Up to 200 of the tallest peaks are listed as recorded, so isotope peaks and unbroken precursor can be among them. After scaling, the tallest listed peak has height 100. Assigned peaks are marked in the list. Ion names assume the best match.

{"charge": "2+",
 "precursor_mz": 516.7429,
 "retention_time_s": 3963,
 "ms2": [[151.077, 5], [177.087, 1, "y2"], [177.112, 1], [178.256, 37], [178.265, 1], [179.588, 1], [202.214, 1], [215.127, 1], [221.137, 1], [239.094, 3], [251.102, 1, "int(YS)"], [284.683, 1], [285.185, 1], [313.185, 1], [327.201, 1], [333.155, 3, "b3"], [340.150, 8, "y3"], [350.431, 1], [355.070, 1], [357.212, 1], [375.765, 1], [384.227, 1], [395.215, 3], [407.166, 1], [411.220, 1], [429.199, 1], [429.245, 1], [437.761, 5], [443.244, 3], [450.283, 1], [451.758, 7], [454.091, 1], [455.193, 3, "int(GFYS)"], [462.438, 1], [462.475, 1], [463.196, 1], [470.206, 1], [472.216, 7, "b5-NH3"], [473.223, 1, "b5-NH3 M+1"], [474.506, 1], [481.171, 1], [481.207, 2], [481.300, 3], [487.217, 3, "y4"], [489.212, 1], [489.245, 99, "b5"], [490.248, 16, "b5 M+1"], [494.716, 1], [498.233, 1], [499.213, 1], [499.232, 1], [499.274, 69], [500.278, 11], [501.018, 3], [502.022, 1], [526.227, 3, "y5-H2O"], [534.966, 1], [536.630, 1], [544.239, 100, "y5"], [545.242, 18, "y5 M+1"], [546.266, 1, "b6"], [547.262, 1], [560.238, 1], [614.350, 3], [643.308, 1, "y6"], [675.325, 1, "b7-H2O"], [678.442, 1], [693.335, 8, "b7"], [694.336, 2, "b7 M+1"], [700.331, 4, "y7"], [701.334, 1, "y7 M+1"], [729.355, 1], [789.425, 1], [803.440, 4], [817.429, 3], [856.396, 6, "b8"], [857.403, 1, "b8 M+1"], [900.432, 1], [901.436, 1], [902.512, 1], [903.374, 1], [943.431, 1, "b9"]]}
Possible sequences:
1) GQFGVGFYSA: 99%
PTMs: none
Calculated monoisotopic mass: 1031.4712 Da
Intensity explained: 59%
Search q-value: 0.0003
Measured neutral mass: 1031.471 Da

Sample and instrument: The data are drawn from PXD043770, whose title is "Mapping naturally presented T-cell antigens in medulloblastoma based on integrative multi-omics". Taxonomy: Homo sapiens. Conditions of this sample: material: brain tumor tissue; clinical group: medulloblastoma; extract: HLA class I immunoprecipitation (W6/32). Digestion: none; peptides measured without protease treatment. For these measurements the instrument was Orbitrap Fusion Lumos and fragmentation was done by CID.